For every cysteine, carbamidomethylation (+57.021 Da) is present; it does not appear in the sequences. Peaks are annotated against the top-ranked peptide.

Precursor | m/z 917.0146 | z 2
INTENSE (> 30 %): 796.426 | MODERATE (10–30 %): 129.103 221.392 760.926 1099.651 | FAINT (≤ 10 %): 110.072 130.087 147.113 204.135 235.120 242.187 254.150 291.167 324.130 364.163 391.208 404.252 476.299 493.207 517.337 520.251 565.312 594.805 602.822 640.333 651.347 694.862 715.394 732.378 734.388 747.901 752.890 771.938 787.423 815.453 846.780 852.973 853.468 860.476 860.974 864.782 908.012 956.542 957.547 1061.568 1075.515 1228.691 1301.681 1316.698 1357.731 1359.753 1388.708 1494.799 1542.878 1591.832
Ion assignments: imm(H) = 110.072; y1-H2O = 129.103; y1-NH3 = 130.087; y1 = 147.113; y2 = 204.135; internal PH = 235.120; b2 = 242.187; y3 = 291.167; internal PHE = 364.163; y4 = 404.252; b4 = 476.299; internal PHEE = 493.207; y5 = 517.337; b12 2+ = 715.394; b6 = 734.388; y13 2+ = 747.901; b13 2+ = 771.938; y14-H2O 2+ = 787.423; y14 2+ = 796.426; b14 2+ = 815.453; y15 2+ = 860.476; y15 2+ M+1 = 860.974; precursor-H2O 2+ = 908.012; y10 = 1099.651; y11 = 1228.691; b11 = 1316.698; y12 = 1357.731; y13 = 1494.799; b13 = 1542.878
Shortlist:
1. LKPHEEPLRSEILSGK [secure, 99%]
Mods: none; Molecular formula: C81H137N23O25; Theoretical neutral mass: 1832.0156 Da; Backbone bonds with an ion: 11 of 15; Protein: Tyrosine-protein phosphatase non-receptor type 9 (PTPN9, P43378); Position in protein: 80-95; Taxon: Homo sapiens

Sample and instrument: Organism of origin: Homo sapiens. Sample conditions: material: kidney tissue; method: LC-MS/MS, Q Exactive HF. Digestion enzyme: trypsin. The spectra were recorded with HCD fragmentation.